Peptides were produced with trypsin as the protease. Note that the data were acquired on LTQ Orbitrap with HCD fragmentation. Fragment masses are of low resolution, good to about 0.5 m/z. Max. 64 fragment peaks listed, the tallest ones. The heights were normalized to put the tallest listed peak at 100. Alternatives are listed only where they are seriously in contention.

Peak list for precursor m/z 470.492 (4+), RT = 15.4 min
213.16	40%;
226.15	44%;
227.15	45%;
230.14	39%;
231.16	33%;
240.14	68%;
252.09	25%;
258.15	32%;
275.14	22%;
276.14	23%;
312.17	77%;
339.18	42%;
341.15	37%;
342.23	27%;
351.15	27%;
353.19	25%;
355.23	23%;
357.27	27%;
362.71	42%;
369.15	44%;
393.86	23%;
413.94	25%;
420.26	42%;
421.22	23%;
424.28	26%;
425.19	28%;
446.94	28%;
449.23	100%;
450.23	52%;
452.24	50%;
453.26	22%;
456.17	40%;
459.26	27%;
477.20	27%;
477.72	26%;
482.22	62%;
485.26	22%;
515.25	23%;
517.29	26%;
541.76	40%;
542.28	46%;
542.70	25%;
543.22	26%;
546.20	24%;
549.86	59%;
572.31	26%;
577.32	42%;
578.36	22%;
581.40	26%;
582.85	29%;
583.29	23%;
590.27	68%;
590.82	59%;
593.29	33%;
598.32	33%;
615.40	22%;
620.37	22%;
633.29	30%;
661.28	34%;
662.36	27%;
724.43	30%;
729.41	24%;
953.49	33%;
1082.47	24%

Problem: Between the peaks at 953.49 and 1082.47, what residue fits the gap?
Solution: Observed difference: 128.98. Matching residue: glutamate (E). Residue mass: 129.04.

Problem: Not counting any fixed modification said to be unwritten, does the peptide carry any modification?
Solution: No, none.

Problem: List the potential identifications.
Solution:
1. EKVIETPENDFKHHR | high

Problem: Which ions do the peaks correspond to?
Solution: 312.17 [y2] | 449.23 [y3] | 577.32 [y4] | 724.43 [y5] | 362.71 [y5²⁺] | 420.26 [y6²⁺] | 953.49 [y7] | 477.20 [y7²⁺] | 1082.47 [y8] | 541.76 [y8²⁺] | 590.27 [y9²⁺] | 258.15 [b2] | 357.27 [b3] | 240.14 [b2-H2O] | 230.14 [a2] | 581.40 [b5-H2O or y9-H2O²⁺]

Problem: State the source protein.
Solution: Nuclear speckle splicing regulatory protein 1 (NSRP1, Q9H0G5), residues 270 to 284.